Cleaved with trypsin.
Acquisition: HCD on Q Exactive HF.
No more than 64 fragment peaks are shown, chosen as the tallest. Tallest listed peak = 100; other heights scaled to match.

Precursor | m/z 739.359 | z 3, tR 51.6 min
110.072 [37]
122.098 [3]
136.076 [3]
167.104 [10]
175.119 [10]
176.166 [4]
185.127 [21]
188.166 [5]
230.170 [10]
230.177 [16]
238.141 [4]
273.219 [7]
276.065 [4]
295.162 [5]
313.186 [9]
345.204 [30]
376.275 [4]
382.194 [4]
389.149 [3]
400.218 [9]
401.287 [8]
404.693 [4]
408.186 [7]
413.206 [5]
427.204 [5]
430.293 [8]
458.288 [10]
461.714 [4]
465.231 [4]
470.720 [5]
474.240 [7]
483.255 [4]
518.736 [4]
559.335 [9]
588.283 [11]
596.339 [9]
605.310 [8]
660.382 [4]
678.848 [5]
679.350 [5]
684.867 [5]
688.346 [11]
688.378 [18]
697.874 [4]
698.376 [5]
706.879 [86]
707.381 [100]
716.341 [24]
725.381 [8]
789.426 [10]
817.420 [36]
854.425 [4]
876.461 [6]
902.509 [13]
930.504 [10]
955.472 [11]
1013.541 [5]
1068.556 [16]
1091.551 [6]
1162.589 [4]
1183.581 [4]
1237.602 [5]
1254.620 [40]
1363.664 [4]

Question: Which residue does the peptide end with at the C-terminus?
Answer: Arginine [R].

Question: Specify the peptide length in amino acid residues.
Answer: It contains 17 residues.

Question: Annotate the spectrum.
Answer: immonium H 110.072, y(1) 175.119, intact tag 230.170, y(3) 401.287, b(5)^2 427.204, b(6)-18^2 461.714, b(6)^2 470.720, b(2) 474.240, b(7)-18^2 518.736, b(3) 588.283, a(4) 688.346, b(4) 716.341, y(6) 789.426, y(7) 876.461, y(9) 1091.551, y(10) 1162.589, y(12) 1363.664

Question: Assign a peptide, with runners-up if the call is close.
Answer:
1) [TMT6plex]-DENQHSNASQSLC[Carbamidomethyl]DIIR (prob. 0.99)

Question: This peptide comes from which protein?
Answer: Serine/threonine-protein phosphatase 6 regulatory subunit 1 (PPP6R1, Q9UPN7), residues 204 to 220.

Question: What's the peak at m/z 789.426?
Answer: m/z 789.426 is due to y(6), that is, the last 6 residues (LCDIIR), charge 1+.